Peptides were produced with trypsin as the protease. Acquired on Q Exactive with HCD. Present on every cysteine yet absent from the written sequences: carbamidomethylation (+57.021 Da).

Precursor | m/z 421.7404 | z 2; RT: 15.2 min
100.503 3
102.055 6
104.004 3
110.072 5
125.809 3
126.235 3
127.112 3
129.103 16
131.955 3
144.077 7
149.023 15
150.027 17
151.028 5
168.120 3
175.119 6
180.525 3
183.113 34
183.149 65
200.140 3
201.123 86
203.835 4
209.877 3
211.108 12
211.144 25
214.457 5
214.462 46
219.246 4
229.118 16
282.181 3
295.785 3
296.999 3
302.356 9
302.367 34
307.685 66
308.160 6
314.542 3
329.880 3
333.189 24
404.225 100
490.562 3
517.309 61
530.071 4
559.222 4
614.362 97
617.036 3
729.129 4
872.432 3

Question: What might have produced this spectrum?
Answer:
* EVPLAGTR	0.99

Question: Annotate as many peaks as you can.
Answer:
ion	m/z
a1	102.06
y1	175.12
int PL-CO	183.15
a2	201.12
b2-H2O	211.11
int PL	211.14
b2	229.12
int PLA	282.18
y6²⁺	307.69
b3-H2O	308.16
y3	333.19
y4	404.23
y5	517.31
y6	614.36

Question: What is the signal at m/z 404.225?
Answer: The ion y4 gives the peak at m/z 404.225; it corresponds to the last 4 residues (AGTR), charge 1+.

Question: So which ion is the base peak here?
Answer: It is y4 at m/z 404.225: the last 4 residues (AGTR), charge 1+.

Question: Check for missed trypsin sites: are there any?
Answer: None.